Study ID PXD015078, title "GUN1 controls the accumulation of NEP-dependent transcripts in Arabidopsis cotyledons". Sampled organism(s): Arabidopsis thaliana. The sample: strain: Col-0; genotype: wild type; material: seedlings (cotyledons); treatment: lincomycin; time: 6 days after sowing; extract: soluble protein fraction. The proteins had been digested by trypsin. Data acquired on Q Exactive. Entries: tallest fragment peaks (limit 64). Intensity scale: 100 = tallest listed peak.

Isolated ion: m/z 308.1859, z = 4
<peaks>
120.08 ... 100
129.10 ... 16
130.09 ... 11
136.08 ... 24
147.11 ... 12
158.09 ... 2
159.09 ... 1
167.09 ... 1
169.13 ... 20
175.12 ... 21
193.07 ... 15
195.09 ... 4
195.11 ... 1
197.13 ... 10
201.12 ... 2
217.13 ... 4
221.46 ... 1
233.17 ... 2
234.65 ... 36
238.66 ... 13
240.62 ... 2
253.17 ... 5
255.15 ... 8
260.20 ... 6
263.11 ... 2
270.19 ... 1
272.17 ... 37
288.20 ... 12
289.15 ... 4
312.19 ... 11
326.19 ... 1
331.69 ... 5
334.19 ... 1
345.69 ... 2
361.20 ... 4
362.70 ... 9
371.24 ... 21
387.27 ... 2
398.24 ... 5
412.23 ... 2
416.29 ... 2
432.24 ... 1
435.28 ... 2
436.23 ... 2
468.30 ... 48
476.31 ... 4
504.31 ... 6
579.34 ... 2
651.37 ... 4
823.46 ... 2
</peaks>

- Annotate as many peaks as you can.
  * 120.08 = immonium F
* 129.10 = y1-H2O
* 130.09 = y1-NH3
* 136.08 = immonium Y
* 147.11 = y1
* 233.17 = a2
* 260.20 = y2
* 326.19 = b5++
* 416.29 = y4
* 436.23 = b7++
* 504.31 = internal-LRPH
* 651.37 = b5

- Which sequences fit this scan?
  FLRPHYGVLK (prob. 98%)

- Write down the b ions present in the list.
  b5 and b7.

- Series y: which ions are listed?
  y1, y2 and y4.

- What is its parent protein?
  26S proteasome non-ATPase regulatory subunit 2 homolog B (RPN1B, Q6XJG8), residues 92 to 101 (other genes whose proteins hold it: 2).

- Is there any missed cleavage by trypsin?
  No, none.